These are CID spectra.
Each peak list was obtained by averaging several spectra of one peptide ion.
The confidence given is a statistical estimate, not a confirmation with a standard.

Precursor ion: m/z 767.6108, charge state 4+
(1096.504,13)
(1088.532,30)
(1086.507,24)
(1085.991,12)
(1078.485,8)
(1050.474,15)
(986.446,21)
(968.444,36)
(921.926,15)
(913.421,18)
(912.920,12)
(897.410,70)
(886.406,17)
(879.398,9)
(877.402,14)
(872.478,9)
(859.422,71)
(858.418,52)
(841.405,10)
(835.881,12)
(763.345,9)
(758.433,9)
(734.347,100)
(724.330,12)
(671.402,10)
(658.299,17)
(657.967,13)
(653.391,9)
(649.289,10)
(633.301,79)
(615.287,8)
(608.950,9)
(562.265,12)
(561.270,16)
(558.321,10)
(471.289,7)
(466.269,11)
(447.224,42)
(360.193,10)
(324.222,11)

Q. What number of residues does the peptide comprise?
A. Its length is 27 residues.

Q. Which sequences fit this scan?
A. {"PIIFSLSNPTSHSEC[Carbamidomethyl]TAEQAYTWSQGR": "99%"}

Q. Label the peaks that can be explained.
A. y6 (734.347) | y5 (633.301) | y7 (897.410) | y4 (447.224) | y8 (968.444) | b20++ M+1 (1086.507) | b18++ (986.446) | b17-H2O++ M+1 (913.421) | b16++ (886.406) | b17++ (921.926) | b19++ (1050.474) | b16-H2O++ (877.402) | y9 (1096.504) | b17-H2O++ (912.920) | b20++ (1085.991) | b15++ (835.881) | b3 (324.222) | b5 (558.321) | y3 (360.193) | b6 (671.402) | y7-H2O (879.398) | b7 (758.433) | parent-NH3++++ (763.345) | b6-H2O (653.391) | b8 (872.478) | y5-H2O (615.287) | y9-H2O (1078.485) | b4 (471.289)

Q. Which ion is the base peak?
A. m/z 734.347, ion y6, the last 6 residues (TWSQGR), charge 1+.

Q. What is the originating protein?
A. NADP-dependent malic enzyme, chloroplastic (MOD1, P16243), residues 485 to 511.